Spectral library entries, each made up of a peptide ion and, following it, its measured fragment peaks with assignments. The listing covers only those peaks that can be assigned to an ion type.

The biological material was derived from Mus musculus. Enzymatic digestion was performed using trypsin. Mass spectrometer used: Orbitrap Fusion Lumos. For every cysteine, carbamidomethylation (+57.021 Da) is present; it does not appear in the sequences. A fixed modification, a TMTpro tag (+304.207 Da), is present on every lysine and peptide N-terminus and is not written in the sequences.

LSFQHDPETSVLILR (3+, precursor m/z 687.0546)
110.071, 38 H immonium
120.080, 25 F immonium
158.092, 3 y1-NH3+
175.118, 21 y1+
185.092, 3 int(DP-CO)
199.107, 5 int(PE-CO)
213.086, 4 int(DP)
227.102, 5 int(PE)
253.093, 13 int(HD)
271.173, 6 y2-NH3+
288.202, 4 y2+
305.214, 20 cleaved tag
328.147, 5 int(PET)
390.303, 5 a1+
418.298, 17 b1+
487.319, 8 b2-H2O+
505.330, 23 b2+
508.263, 3 b6-NH3++
514.370, 4 y4+
563.309, 4 y10-NH3++
624.403, 8 a3+
627.334, 5 int(PETSVL)
634.389, 5 b3-H2O+
652.398, 19 b3+
700.471, 8 y6+
752.461, 9 a4+
762.446, 3 b4-H2O+
780.456, 33 b4+
801.518, 15 y7+
912.546, 3 y8-H2O+
930.559, 7 y8+
1009.594, 6 y9-H2O+
1027.612, 100 y9+
1032.541, 16 b6+
1142.638, 12 y10+
Conf.: 0.99

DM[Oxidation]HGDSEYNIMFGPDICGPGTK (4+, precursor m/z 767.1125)
110.071, 3 H immonium
120.080, 6 F immonium
136.075, 3 Y immonium
155.081, 8 int(GP)
185.092, 2 int(PD-CO)
200.139, 1 int(NI-CO)
212.103, 1 int(GPG)
213.087, 14 int(PD)
218.059, 2 int(CG)
228.134, 1 int(NI)
270.108, 15 int(GPD)
278.113, 3 int(YN)
296.192, 1 y3-H2O++
305.214, 7 cleaved tag
326.170, 2 int(PDI)
381.181, 1 b4++
382.235, 2 y5++
383.192, 1 int(GPDI)
392.246, 2 a1+
417.176, 6 int(FGPD)
420.241, 25 b1+
451.319, 25 y1+
473.206, 2 b6-H2O++
534.357, 2 y2-H2O+
552.367, 11 y2+
567.276, 2 b2+
591.377, 5 y3-H2O+
609.388, 17 y3+
640.337, 2 b3-CH4SO+
688.430, 11 y4-H2O+
704.334, 5 b3+
706.440, 29 y4+
745.451, 7 y5-H2O+
761.352, 2 b4+
763.461, 16 y5+
812.384, 9 b5-CH4SO+
876.382, 9 b5+
905.478, 3 y6-H2O+
923.492, 6 y6+
963.414, 5 b6+
1028.457, 11 b7-CH4SO+
1064.461, 4 a7+
1074.446, 10 b7-H2O+
1092.456, 27 b7+
1191.522, 6 b8-CH4SO+
1227.524, 9 a8+
1237.510, 2 b8-H2O+
1255.519, 23 b8+
1305.564, 30 b9-CH4SO+
1341.568, 10 a9+
1351.548, 10 b9-H2O+
1369.561, 100 b9+
1418.648, 13 b10-CH4SO+
1454.651, 12 a10+
1464.629, 5 b10-H2O+
1482.646, 36 b10+
1549.688, 3 b11-CH4SO+
1613.685, 8 b11+
Conf.: 0.99

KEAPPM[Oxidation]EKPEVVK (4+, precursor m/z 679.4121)
305.214, 54 cleaved tag
326.170, 13 int(PEV)
433.782, 48 b2++
451.319, 87 y1+
550.387, 36 y2+
614.030, 5 b8+++
649.455, 19 y3+
710.436, 19 y7-NH3++
737.515, 12 b1+
778.499, 5 y4+
866.556, 26 b2+
875.550, 93 y5+
909.599, 11 a3+
937.594, 100 b3+
1034.647, 25 b4+
1307.852, 8 y6+
1616.993, 5 y9-CH4SO+
1714.037, 30 y10-CH4SO+
2200.309, 6 b12-CH4SO+
Conf.: 0.99

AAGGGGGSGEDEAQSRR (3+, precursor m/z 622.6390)
112.086, 3 R-NH3 immonium
158.092, 5 y1-NH3+
175.118, 34 y1+
302.095, 3 int(GED)
305.213, 5 cleaved tag
364.692, 4 y6-H2O++
373.697, 21 y6++
376.250, 8 b1+
401.224, 5 y3-NH3+
431.211, 8 y7++
447.286, 7 b2+
504.308, 7 b3+
529.282, 4 y4-NH3+
561.330, 4 b4+
600.318, 8 y5-NH3+
617.346, 14 y5+
675.375, 3 b6+
710.310, 6 y15++
729.360, 9 y6-NH3+
732.393, 7 b7+
746.387, 13 y6+
844.385, 9 y7-NH3+
861.410, 4 y7+
876.443, 3 b9+
1030.452, 5 y9-NH3+
1120.513, 4 b11+
1174.503, 5 y11-NH3+
1288.544, 4 y13-NH3+
1402.586, 4 y15-NH3+
1490.653, 17 y16+
1865.895, 100 precursor+
Conf.: 0.99